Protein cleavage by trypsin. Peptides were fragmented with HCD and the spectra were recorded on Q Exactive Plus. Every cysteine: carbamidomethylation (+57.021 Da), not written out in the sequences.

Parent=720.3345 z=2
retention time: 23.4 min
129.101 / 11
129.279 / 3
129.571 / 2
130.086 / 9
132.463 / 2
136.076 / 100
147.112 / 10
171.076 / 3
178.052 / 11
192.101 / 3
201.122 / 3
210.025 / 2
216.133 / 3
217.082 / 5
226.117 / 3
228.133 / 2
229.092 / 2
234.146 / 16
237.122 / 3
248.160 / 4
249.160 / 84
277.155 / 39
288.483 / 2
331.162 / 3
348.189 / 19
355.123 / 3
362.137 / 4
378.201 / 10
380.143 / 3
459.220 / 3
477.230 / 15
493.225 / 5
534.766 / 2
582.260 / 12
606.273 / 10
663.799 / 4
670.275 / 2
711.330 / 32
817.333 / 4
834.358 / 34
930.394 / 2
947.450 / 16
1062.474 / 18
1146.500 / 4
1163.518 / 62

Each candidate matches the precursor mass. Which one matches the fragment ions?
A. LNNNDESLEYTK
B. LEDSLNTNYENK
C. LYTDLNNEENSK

Candidate C, LYTDLNNEENSK.

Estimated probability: 99%
Ion assignments: 129.101 = y1-H2O, 130.086 = y1-NH3, 136.076 = imm(Y), 147.112 = y1, 216.133 = y2-H2O, 217.082 = internal TD, 228.133 = internal LN, 229.092 = internal NN, 234.146 = y2, 249.160 = a2, 277.155 = b2, 331.162 = y3-NH3, 348.189 = y3, 362.137 = internal YTD-H2O, 378.201 = b3, 380.143 = internal YTD, 459.220 = y4-H2O, 477.230 = y4, 493.225 = b4, 582.260 = y10(2+), 606.273 = y5, 663.799 = y11(2+), 711.330 = prec-H2O(2+), 817.333 = y7-NH3, 834.358 = y7, 947.450 = y8, 1062.474 = y9, 1146.500 = y10-NH3, 1163.518 = y10